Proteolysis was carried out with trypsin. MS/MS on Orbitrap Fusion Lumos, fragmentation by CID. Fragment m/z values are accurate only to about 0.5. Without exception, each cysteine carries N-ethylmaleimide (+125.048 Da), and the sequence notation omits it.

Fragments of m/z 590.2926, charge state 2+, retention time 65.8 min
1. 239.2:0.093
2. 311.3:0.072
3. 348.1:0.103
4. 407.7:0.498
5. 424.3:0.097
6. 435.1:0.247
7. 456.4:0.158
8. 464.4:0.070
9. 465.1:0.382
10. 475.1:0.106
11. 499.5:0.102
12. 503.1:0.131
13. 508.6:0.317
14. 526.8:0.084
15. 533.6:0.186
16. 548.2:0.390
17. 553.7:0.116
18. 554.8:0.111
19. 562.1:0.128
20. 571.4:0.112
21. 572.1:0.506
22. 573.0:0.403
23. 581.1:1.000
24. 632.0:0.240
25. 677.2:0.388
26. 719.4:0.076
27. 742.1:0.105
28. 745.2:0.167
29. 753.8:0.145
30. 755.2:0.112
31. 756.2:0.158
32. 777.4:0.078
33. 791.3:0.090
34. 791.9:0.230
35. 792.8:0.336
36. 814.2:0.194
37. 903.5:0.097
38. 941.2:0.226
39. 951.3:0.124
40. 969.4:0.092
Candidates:
1. YSDHEIFLR: 0.99
Modifications: none | Calculated mass: 1178.5720 Da | Precursor error: -1.2 ppm | Intensity explained: 50% | Bond coverage: 6 of 8 | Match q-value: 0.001 | Measured neutral mass: 1178.571 Da | Peptide ends: one end was not made by the enzyme | Residues the ladder does not order: F7-R9
Assignments:
348.1: b3-H2O
407.7: y6++
435.1: y3
465.1: y7++
475.1: a4
503.1: b4
508.6: y8++
548.2: y4
581.1: p-H2O++
632.0: b5
677.2: y5
745.2: b6
814.2: y6